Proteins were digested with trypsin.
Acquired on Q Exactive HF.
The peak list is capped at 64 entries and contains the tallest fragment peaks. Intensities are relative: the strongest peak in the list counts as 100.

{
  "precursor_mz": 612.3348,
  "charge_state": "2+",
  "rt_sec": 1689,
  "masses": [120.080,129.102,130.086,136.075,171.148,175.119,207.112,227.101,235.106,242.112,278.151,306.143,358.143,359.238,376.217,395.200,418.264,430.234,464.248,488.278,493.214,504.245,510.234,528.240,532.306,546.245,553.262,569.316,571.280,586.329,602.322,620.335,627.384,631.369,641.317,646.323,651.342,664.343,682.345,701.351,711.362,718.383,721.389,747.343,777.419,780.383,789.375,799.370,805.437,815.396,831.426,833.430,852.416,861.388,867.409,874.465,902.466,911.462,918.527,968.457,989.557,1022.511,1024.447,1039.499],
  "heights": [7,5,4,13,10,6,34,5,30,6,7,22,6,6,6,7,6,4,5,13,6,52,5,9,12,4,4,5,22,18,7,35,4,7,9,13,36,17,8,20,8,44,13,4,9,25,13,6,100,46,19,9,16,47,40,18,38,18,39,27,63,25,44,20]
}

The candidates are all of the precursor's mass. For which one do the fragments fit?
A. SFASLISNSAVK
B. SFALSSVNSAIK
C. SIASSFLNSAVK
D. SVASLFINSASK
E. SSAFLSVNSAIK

Answer: B (SFALSSVNSAIK). How many b and y ions does each candidate match? 4 for A, 8 for B, 1 for C, 0 for D and 3 for E.

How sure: high, 99%
Peak assignments:
418.264	y4
532.306	y5
631.369	y6
805.437	y8
918.527	y9
989.557	y10
235.106	b2
306.143	b3
129.102	y1-H2O
130.086	y1-NH3
789.375	b8-NH3
207.112	a2
278.151	a3
120.080	Imm-F